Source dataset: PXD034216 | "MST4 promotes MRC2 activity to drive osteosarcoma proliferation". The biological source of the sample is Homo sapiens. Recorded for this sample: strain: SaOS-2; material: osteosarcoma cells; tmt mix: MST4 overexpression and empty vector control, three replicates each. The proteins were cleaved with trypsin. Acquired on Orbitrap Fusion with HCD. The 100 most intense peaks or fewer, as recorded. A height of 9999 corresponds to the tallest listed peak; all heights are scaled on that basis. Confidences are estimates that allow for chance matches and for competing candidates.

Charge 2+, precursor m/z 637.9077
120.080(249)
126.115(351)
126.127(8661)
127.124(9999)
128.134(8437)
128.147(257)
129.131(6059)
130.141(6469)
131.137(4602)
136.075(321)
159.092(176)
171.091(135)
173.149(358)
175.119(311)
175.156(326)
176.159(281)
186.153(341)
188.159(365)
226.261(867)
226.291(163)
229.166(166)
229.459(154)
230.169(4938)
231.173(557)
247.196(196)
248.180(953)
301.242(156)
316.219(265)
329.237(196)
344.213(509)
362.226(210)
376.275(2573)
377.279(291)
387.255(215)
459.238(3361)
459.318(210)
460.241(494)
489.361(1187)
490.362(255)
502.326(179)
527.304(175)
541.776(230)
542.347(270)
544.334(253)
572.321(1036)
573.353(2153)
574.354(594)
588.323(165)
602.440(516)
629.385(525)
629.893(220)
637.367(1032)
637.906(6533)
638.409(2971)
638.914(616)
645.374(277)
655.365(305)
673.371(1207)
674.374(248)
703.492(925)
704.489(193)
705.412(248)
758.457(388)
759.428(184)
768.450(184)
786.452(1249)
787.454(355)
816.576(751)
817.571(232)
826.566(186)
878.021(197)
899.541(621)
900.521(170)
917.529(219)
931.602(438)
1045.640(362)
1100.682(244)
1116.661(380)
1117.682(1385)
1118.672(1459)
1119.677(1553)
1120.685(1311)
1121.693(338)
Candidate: [+229.1629]-NDLTLLK[+229.1629] (confidence 80%); [+229.1629]-NDITLLK[+229.1629] (confidence 15%)
These differ only by I and L, which have the same mass.
Observed mass: 1273.801 Da
What each peak is (top candidate): [(126.115, "tag reporter"), (126.127, "tag reporter"), (127.124, "tag reporter"), (128.134, "tag reporter"), (129.131, "tag reporter"), (130.141, "tag reporter"), (131.137, "tag reporter"), (230.169, "cleaved tag"), (231.173, "cleaved tag M+1"), (316.219, "a1"), (344.213, "b1"), (376.275, "y1"), (377.279, "y1 M+1"), (459.238, "b2"), (460.241, "b2 M+1"), (489.361, "y2"), (490.362, "y2 M+1"), (544.334, "a3"), (572.321, "b3"), (602.440, "y3"), (629.385, "p-NH3²⁺"), (637.906, "p²⁺"), (638.409, "p²⁺ M+1"), (638.914, "p²⁺ M+2"), (645.374, "a4"), (655.365, "b4-H2O"), (673.371, "b4"), (674.374, "b4 M+1"), (703.492, "y4"), (704.489, "y4 M+1"), (758.457, "a5"), (768.450, "b5-H2O"), (786.452, "b5"), (787.454, "b5 M+1"), (816.576, "y5"), (817.571, "y5 M+1"), (899.541, "b6"), (931.602, "y6")]